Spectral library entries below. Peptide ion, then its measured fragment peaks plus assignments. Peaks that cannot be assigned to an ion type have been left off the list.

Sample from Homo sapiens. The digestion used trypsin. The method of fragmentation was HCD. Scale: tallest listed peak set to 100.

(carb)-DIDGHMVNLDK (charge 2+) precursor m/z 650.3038
129.102	59	y1-H2O
130.086	58	y1-NH3
131.045	14	a1
147.113	74	y1
159.040	23	b1
167.093	16	internal-GH-CO
195.088	21	internal-GH
200.139	12	internal-NL-CO
201.123	78	internal-ID-CO
228.134	16	internal-NL
229.119	31	internal-ID
244.130	13	a2
262.140	100	y2
272.124	16	b2
286.140	11	internal-IDG
310.115	45	internal-DGH
326.127	24	internal-GHM
345.160	21	internal-MVN
375.225	25	y3
425.197	9	internal-GHMV
428.721	19	y7^2
441.155	42	internal-DGHM
457.233	22	y8^2
472.243	10	y4-NH3
482.221	10	internal-HMVN
489.267	41	y4
514.746	26	y9^2
553.238	32	a5
581.232	52	b5
588.336	50	y5
712.273	41	b6
719.375	53	y6
811.341	25	b7
856.443	15	y7
913.451	26	y8
925.388	26	b8
1028.484	41	y9
ID confidence: very high, 99%